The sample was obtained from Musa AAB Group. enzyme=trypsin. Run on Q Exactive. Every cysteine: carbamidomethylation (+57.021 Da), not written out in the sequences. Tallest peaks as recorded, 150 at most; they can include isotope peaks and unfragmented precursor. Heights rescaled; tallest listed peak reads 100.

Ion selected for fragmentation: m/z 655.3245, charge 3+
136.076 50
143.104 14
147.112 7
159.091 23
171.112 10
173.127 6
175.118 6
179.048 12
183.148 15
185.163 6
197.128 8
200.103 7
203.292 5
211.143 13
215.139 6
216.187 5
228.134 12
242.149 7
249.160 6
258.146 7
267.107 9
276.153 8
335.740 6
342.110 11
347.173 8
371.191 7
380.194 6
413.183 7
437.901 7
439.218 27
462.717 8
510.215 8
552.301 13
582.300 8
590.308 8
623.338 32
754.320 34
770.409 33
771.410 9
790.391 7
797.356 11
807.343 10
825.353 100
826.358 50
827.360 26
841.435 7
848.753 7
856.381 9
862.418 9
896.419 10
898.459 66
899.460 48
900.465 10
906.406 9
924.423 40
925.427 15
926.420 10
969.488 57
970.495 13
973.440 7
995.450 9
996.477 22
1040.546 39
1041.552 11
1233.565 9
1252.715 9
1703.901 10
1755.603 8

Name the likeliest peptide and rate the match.
1. EHLGEMGAVAAGAFALYEK	0.99

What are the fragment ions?
136.076: Imm-Y
147.112: y1
171.112: internal LG
200.103: internal AAG
228.134: internal GAV
242.149: internal AVA
258.146: y2-H2O
267.107: b2
276.153: y2
347.173: internal AGAF
380.194: b3
413.183: b8²⁺
439.218: y3
462.717: b9²⁺
552.301: y4
623.338: y5
754.320: b7
770.409: y6
771.410: y6 M+1
797.356: a8
807.343: b8-H2O
825.353: b8
826.358: b8 M+1
827.360: b8 M+2
841.435: y7
898.459: y8
899.460: y8 M+1
900.465: y8 M+2
906.406: b9-H2O
924.423: b9
925.427: b9 M+1
969.488: y9
970.495: y9 M+1
995.450: b10
1040.546: y10
1041.552: y10 M+1

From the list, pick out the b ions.
b2, b3, b7, b8, b9 and b10.

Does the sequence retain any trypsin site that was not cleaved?
None were missed.